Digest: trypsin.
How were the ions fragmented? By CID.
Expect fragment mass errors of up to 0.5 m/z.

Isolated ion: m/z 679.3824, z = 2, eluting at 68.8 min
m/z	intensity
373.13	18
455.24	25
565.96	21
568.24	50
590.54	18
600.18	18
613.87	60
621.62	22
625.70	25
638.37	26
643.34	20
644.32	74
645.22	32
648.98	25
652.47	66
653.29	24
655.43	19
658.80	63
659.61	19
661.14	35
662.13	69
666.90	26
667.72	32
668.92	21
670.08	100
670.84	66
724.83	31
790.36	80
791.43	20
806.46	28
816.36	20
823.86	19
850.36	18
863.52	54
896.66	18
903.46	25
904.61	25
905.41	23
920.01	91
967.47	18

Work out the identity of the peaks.
662.13 y6+ | 790.36 y8+ +GA | 903.46 y9+ +L | 455.24 b4+ | 568.24 b5+ +L | 967.47 b10+ | 373.13 y3-H2O+ | 850.36 b9-H2O+ | 670.08 prec-H2O++ | 791.43 y8+ isotope

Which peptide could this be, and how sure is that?
#1 DLILLGATAVEDK (99%)

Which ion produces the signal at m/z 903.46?
m/z 903.46, ion y9+, the last 9 residues (LGATAVEDK), charge 1+.